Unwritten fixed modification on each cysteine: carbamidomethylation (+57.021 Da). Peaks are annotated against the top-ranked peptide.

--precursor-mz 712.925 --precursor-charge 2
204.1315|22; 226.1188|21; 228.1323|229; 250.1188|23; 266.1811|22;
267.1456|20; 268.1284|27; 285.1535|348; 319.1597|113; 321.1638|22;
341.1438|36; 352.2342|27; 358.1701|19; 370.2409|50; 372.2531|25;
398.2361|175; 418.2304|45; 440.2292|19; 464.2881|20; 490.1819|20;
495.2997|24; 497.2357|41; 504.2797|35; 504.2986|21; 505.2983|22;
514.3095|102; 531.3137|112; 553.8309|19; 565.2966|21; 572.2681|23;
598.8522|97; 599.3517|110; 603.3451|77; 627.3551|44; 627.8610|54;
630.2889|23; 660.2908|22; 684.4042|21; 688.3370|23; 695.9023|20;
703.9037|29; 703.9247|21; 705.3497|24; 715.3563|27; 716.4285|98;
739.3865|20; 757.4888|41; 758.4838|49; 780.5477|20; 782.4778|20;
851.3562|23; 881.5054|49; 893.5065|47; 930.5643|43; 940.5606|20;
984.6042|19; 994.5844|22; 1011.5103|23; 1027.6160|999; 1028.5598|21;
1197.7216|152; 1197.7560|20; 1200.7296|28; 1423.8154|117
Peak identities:
m/z 204.1315: y2
m/z 504.2797: y6
m/z 603.3451: y7
m/z 716.4285: y8
m/z 930.5643: y10
m/z 1027.6160: y11
m/z 514.3095: y11++
m/z 1197.7216: y13
m/z 228.1323: b2
m/z 285.1535: b3
m/z 398.2361: b4
m/z 495.2997: b5
m/z 505.2983: y11-H2O++
m/z 267.1456: b3-H2O
m/z 268.1284: b3-NH3
m/z 703.9247: p-H2O++
Proposed peptide: NLGIPTIIVGSGVGK (very high)
Formula: C64H113N17O19 | Calculated monoisotopic mass: 1423.8399 Da | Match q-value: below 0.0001 | Protein: Phosphate acetyltransferase (SAMN05444388_10446, A0A1M5M4L0) | Location: 132-146

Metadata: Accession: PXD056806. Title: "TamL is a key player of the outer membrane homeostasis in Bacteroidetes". This sample is of Flavobacterium johnsoniae origin. Conditions of this sample: medium: CYE medium. For digestion, trypsin was used. Note that the instrument was timsTOF Pro.